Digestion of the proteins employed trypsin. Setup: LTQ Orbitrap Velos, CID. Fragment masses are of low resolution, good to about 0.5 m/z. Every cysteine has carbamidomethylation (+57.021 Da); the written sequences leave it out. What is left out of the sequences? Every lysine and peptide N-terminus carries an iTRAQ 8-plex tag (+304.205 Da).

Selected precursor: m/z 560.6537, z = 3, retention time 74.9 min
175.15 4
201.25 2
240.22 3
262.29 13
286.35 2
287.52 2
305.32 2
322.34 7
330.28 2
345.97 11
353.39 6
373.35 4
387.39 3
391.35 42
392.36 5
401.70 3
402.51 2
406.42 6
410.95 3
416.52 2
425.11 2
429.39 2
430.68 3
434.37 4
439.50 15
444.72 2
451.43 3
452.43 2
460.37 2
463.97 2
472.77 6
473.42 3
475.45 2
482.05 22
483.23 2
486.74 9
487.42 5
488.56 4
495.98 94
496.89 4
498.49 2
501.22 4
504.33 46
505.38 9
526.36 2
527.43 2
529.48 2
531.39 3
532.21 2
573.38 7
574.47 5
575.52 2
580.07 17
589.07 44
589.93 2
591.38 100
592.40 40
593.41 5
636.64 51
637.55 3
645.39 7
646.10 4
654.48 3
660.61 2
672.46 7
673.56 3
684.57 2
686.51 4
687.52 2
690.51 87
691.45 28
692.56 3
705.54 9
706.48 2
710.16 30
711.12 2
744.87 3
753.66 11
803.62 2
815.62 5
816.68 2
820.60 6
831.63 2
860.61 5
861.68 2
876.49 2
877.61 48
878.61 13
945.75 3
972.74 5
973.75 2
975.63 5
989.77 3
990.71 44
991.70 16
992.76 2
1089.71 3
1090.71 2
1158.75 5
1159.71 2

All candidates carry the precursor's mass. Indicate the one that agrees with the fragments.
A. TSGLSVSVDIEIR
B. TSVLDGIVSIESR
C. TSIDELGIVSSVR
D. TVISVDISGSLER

Best fit: B
For the b and y ions, the match counts are 7 for A, 20 for B, 5 for C and 10 for D.

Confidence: confident, 99%
Explained peaks: 175.15 y(1)+ +R, 262.29 y(2)+ +S, 391.35 y(3)+ +E, 504.33 y(4)+ +I, 591.38 y(5)+ +S, 690.51 y(6)+ +V, 345.97 y(6)++, 803.62 y(7)+ +I, 860.61 y(8)+ +G, 975.63 y(9)+ +D, 406.42 b(1)+ +T, 705.54 b(4)+ +SVL, 820.60 b(5)+ +D, 877.61 b(6)+ +G, 439.50 b(6)++, 990.71 b(7)+ +I, 495.98 b(7)++, 1089.71 b(8)+ +V, 589.07 b(9)++ +S, 710.16 b(11)++ +IE, 753.66 b(12)++ +S, 573.38 y(5)-H2O+, 1158.75 b(9)-H2O+, 580.07 b(9)-H2O++, 636.64 b(10)-H2O++, 392.36 y(3)+ iso1, 505.38 y(4)+ iso1, 691.45 y(6)+ iso1, 706.48 b(4)+ iso1, 861.68 y(8)+ iso1, 878.61 b(6)+ iso1, 991.70 b(7)+ iso1, 1090.71 b(8)+ iso1, 1159.71 b(9)-H2O+ iso1